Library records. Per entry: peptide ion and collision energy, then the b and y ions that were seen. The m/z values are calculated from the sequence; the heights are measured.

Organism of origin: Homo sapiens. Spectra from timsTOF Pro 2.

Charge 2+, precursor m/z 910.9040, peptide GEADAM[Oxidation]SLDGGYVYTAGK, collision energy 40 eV
1) [275.171,956] [y3]
2) [376.219,794] [y4]
3) [539.282,559] [y5]
4) [858.436,956] [y8]
5) [1030.484,838] [y10]
6) [1143.568,824] [y11]
7) [1282.526,1000] [b13]
8) [1377.635,162] [y13]

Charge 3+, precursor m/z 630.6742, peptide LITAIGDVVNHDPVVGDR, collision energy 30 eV
1) [227.175,481] [b2]
2) [347.167,317] [y3]
3) [399.260,153] [b4]
4) [512.344,291] [b5]
5) [545.304,217] [y5]
6) [569.366,370] [b6]
7) [603.815,577] [y11++]
8) [624.833,249] [b12++]
9) [642.357,333] [y6]
10) [661.328,540] [y12++]
11) [689.839,571] [y13++]
12) [746.381,339] [y14++]
13) [757.384,190] [y7]
14) [781.900,392] [y15++]
15) [832.424,1000] [y16++]
16) [888.966,328] [y17++]
17) [894.443,164] [y8]
18) [1008.486,238] [y9]
19) [1107.554,249] [y10]

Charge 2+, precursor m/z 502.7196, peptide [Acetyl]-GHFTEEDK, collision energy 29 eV
1) [237.098,95] [b2]
2) [262.140,147] [y2]
3) [384.167,239] [b3]
4) [391.182,156] [y3]
5) [485.214,274] [b4]
6) [520.225,265] [y4]
7) [614.257,360] [b5]
8) [621.273,651] [y5]
9) [743.299,329] [b6]
10) [768.341,1000] [y6]
11) [858.326,352] [b7]
12) [905.400,107] [y7]

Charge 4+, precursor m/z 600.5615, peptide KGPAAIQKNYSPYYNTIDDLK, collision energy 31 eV
1) [354.214,819] [b4]
2) [375.224,914] [y3]
3) [425.251,371] [b5]
4) [454.769,629] [b9++]
5) [490.251,207] [y4]
6) [491.248,604] [y8++]
7) [536.301,474] [b10++]
8) [538.335,517] [b6]
9) [579.817,741] [b11++]
10) [603.335,345] [y5]
11) [628.343,78] [b12++]
12) [666.393,250] [b7]
13) [704.383,785] [y6]
14) [709.875,1000] [b13++]
15) [791.407,811] [b14++]
16) [794.488,457] [b8]
17) [818.425,517] [y7]
18) [848.428,646] [b15++]
19) [981.489,86] [y8]
20) [1023.513,500] [y17++]
21) [1070.521,103] [b19++]
22) [1071.595,483] [b10]
23) [1158.627,543] [b11]
24) [1241.605,310] [y10]

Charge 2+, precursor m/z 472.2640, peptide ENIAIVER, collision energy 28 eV
1) [244.093,177] [b2]
2) [304.162,161] [y2]
3) [357.177,286] [b3]
4) [403.230,242] [y3]
5) [428.214,131] [b4]
6) [516.314,771] [y4]
7) [541.298,157] [b5]
8) [587.351,1000] [y5]
9) [700.435,364] [y6]
10) [814.478,208] [y7]

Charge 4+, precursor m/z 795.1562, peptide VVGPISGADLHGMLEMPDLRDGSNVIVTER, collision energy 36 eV
1) [405.209,515] [y3]
2) [553.334,305] [b6]
3) [617.362,263] [y5]
4) [617.816,557] [b13++]
5) [679.873,886] [y12++]
6) [681.393,311] [b8]
7) [785.913,545] [y14++]
8) [830.473,395] [y7]
9) [915.954,491] [y16++]
10) [974.527,347] [y9]
11) [1038.017,820] [y18++]
12) [1066.527,1000] [y19++]
13) [1089.553,263] [y10]
14) [1249.112,234] [y22++]
15) [1356.658,485] [y25++]

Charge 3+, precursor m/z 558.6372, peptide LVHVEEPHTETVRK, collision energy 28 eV
1) [350.219,1000] [b3]
2) [354.190,669] [b6++]
3) [435.743,528] [y7++]
4) [449.287,458] [b4]
5) [471.246,246] [b8++]
6) [484.270,521] [y8++]
7) [503.330,155] [y4]
8) [548.791,416] [y9++]
9) [578.330,324] [b5]
10) [613.312,578] [y10++]
11) [632.373,366] [y5]
12) [662.846,732] [y11++]
13) [707.372,218] [b6]
14) [731.376,451] [y12++]
15) [733.420,747] [y6]
16) [780.910,70] [y13++]
17) [804.425,366] [b7]
18) [870.479,303] [y7]
19) [941.484,260] [b8]
20) [967.532,401] [y8]
21) [1096.575,77] [y9]
22) [1225.617,268] [y10]

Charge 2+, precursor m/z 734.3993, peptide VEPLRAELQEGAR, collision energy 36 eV
1) [303.178,1000] [y3]
2) [560.279,631] [y5]
3) [595.356,695] [b5]
4) [666.393,453] [b6]
5) [673.363,495] [y6]
6) [795.436,631] [b7]
7) [802.405,916] [y7]
8) [873.442,811] [y8]
9) [1036.579,242] [b9]
10) [1165.621,695] [b10]
11) [1222.643,116] [b11]
12) [1239.680,442] [y11]
13) [1293.680,221] [b12]

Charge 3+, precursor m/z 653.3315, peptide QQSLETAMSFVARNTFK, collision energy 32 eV
1) [333.190,457] [y5++]
2) [395.229,145] [y3]
3) [509.272,277] [y4]
4) [535.293,185] [y9++]
5) [600.813,439] [y10++]
6) [636.332,405] [y11++]
7) [665.373,272] [y5]
8) [686.856,1000] [y12++]
9) [736.410,254] [y6]
10) [751.377,954] [y13++]
11) [807.919,549] [y14++]
12) [835.478,301] [y7]
13) [851.435,723] [y15++]
14) [915.464,428] [y16++]
15) [982.547,399] [y8]
16) [1069.579,249] [y9]
17) [1200.619,254] [y10]
18) [1372.704,358] [y12]